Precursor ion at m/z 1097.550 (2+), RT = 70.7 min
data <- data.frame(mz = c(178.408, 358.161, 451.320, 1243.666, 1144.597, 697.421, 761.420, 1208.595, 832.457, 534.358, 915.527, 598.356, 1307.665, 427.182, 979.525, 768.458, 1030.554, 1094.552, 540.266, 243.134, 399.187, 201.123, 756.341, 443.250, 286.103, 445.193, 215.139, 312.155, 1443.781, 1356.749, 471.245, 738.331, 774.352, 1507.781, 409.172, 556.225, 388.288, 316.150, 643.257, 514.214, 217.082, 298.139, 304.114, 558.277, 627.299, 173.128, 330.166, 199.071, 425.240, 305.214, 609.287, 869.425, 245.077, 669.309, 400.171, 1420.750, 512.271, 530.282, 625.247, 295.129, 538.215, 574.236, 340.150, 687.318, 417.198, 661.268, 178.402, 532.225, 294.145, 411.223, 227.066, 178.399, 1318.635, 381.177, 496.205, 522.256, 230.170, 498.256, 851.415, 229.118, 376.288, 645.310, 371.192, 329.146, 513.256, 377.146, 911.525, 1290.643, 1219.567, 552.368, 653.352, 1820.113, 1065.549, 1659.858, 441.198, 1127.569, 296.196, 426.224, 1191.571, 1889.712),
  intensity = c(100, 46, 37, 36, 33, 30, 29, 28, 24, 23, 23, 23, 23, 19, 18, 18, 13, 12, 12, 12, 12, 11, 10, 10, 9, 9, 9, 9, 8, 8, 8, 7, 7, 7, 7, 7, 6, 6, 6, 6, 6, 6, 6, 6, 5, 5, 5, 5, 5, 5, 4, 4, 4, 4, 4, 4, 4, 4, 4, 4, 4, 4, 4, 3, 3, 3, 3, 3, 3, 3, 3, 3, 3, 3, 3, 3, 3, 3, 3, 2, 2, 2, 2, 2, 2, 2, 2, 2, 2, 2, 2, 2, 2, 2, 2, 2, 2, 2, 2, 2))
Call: LEDLSESIVNDFAYM[+15.9949]K[+304.2071] (secure)
PTMs: oxidation on M15 and a TMTpro tag on K16
Elemental formula: C91[13C]7H153N19[15N]2O33S
Calculated mass: 2193.0836 Da
Explained intensity: 65%
Cleavages seen: 14 of 15
Taxon: Homo sapiens
Residues whose order the peaks leave open: L1-E2
Annotation:
215.139 → a2
243.134 → b2
286.103 → internal-SES-H2O
298.139 → internal-DLS-H2O
304.114 → internal-SES
305.214 → intact tag
316.150 → internal-DLS
329.146 → internal-VND
330.166 → a3
340.150 → b3-H2O
358.161 → b3
377.146 → internal-NDF
417.198 → internal-LSES
443.250 → a4
445.193 → internal-EDLS
451.320 → y1
471.245 → b4
530.282 → a5
534.358 → y2-CH4SO
540.266 → b5-H2O
558.277 → b5
598.356 → y2
669.309 → b6-H2O
687.318 → b6
697.421 → y3-CH4SO
756.341 → b7-H2O
761.420 → y3
768.458 → y4-CH4SO
774.352 → b7
832.457 → y4
869.425 → b8-H2O
915.527 → y5-CH4SO
979.525 → y5
1030.554 → y6-CH4SO
1065.549 → parent-CH4SO^2
1094.552 → y6
1144.597 → y7-CH4SO
1191.571 → y7-NH3
1208.595 → y7
1243.666 → y8-CH4SO
1290.643 → y8-NH3
1307.665 → y8
1356.749 → y9-CH4SO
1420.750 → y9
1443.781 → y10-CH4SO
1507.781 → y10
1659.858 → y12-CH4SO

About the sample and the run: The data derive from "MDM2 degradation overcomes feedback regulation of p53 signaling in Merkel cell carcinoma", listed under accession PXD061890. Source species: Homo sapiens. enzyme=trypsin. Which instrument and fragmentation? Orbitrap Fusion Lumos and HCD.